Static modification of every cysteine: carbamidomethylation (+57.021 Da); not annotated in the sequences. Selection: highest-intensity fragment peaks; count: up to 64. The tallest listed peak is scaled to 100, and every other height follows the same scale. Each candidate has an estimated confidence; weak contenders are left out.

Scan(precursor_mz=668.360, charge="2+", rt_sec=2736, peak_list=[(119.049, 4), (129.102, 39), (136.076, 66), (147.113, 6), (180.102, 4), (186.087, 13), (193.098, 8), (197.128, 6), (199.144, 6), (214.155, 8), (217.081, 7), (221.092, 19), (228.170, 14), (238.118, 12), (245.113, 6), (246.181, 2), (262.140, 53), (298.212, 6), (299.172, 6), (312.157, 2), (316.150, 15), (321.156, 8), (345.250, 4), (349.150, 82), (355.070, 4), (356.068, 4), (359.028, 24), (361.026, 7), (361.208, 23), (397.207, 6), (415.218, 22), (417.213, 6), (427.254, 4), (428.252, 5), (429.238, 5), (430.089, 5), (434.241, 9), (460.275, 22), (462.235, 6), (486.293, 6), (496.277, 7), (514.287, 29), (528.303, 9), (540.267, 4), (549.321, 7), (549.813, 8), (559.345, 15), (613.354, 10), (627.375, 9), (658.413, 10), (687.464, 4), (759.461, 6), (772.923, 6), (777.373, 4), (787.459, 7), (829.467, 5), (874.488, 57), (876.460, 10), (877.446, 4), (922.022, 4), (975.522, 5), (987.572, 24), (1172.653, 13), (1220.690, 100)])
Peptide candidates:
1) YGQISEVVVVKD, probability 0.99
Explained intensity: 59%
Bonds covered: 10 of 11
Source protein: Cold-inducible RNA-binding protein (CIRBP, Q14011)
Position in protein: 29-40
Taxon: Homo sapiens
Measured neutral mass: 1334.705 Da
Residues the ladder does not order: K11-D12
Assignments:
* 262.140 = y2 +KD
* 361.208 = y3 +V
* 460.275 = y4 +V
* 559.345 = y5 +V
* 658.413 = y6 +V
* 787.459 = y7 +E
* 874.488 = y8 +S
* 987.572 = y9 +I
* 1172.653 = y11 +GQ
* 221.092 = b2 +YG
* 349.150 = b3 +Q
* 462.235 = b4 +I
* 777.373 = b7 +SEV
* 975.522 = b9 +VV
* 245.113 = y2-NH3
* 429.238 = y8-NH3²⁺
* 193.098 = a2
* 321.156 = a3
* 434.241 = a4
* 186.087 = int(GQ)
* 199.144 = int(VV)
* 217.081 = int(SE)
* 228.170 = int(VK)
* 298.212 = int(VVV)
* 299.172 = int(GQI)
* 316.150 = int(SEV)
* 415.218 = int(SEVV)
* 427.254 = int(EVVV)
* 136.076 = Y immonium

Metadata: Species: Homo sapiens. Fragmented using HCD.